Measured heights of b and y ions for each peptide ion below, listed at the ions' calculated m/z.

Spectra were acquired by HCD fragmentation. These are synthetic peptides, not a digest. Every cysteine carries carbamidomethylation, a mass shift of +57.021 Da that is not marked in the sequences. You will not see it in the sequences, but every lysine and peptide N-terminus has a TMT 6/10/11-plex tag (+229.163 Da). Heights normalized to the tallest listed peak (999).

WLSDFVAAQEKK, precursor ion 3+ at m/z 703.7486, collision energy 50
(367.270;20) y2^2
(376.276;270) y1
(416.250;579) b1
(529.334;190) b2
(531.340;10) y5^2
(616.366;120) b3
(731.393;999) b4
(733.534;60) y2
(862.576;30) y3
(878.461;240) b5
(977.529;90) b6
(990.635;10) y4
(1048.567;60) b7
(1061.672;20) y5
(1119.604;10) b8
(1132.709;30) y6

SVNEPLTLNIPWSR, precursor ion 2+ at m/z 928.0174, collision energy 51
(175.119;480) y1
(262.151;120) y2
(317.202;999) b1
(416.271;410) b2
(448.230;30) y3
(530.314;539) b3
(545.283;240) y4
(658.367;70) y5
(659.356;749) b4
(756.409;130) b5
(772.410;20) y6
(869.493;80) b6
(885.494;10) y7
(970.541;30) b7
(986.542;10) y8
(1196.679;20) y10

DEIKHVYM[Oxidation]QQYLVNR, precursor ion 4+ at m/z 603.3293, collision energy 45
(175.119;230) y1
(289.162;60) y2
(345.197;90) b1
(361.218;150) b5^3
(388.230;140) y3
(394.241;40) b6^3
(448.596;30) b7^3
(472.794;999) b4^2
(474.240;200) b2
(497.607;10) b8^3
(501.314;160) y4
(541.324;689) b5^2
(587.324;80) b3
(590.858;160) b6^2
(664.378;180) y5
(672.390;50) b7^2
(733.864;20) y11^2
(792.436;80) y6
(920.495;60) y7
(944.582;20) b4

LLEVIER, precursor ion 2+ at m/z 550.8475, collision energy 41
(175.119;809) y1
(304.162;70) y2
(343.254;290) b1
(417.246;50) y3
(456.338;230) b2
(516.314;250) y4
(585.381;999) b3
(645.357;90) y5
(684.449;609) b4
(758.441;200) y6
(797.533;140) b5

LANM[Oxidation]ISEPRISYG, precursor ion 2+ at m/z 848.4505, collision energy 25
(343.254;200) b1
(414.291;100) b2
(692.373;999) y6
(810.935;100) b12^2
(1004.528;500) b7

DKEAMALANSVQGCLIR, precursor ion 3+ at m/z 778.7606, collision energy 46
(175.119;519) y1
(288.203;100) y2
(345.197;280) b1
(351.731;80) b2^2
(401.287;50) y3
(416.252;809) b3^2
(451.771;999) b4^2
(517.291;889) b5^2
(552.810;729) b6^2
(561.318;30) y4
(609.352;280) b7^2
(618.339;140) y5
(644.870;150) b8^2
(701.892;120) b9^2
(745.408;100) b10^2
(746.398;200) y6
(831.498;110) b3
(845.466;90) y7
(902.535;100) b4
(932.498;80) y8
(1033.575;100) b5
(1046.541;80) y9
(1104.612;70) b6
(1117.578;70) y10
(1217.696;30) b7
(1301.699;20) y12

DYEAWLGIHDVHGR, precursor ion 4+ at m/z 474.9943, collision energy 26
(175.119;20) y1
(185.103;20) y3^2
(232.140;50) y2
(234.638;60) y4^2
(297.491;20) y8^3
(335.186;90) y9^3
(345.197;50) b1
(360.680;470) y6^2
(369.199;70) y3
(397.212;50) y10^3
(417.222;80) y7^2
(420.891;10) y11^3
(445.733;999) y8^2
(468.268;90) y4
(502.275;909) y9^2
(508.260;280) b2
(583.295;200) y5
(595.315;340) y10^2
(630.833;170) y11^2
(637.303;460) b3
(708.340;759) b4
(715.351;30) b10^2
(720.354;140) y6
(833.438;10) y7
(890.459;70) y8
(894.419;250) b5
(1003.543;10) y9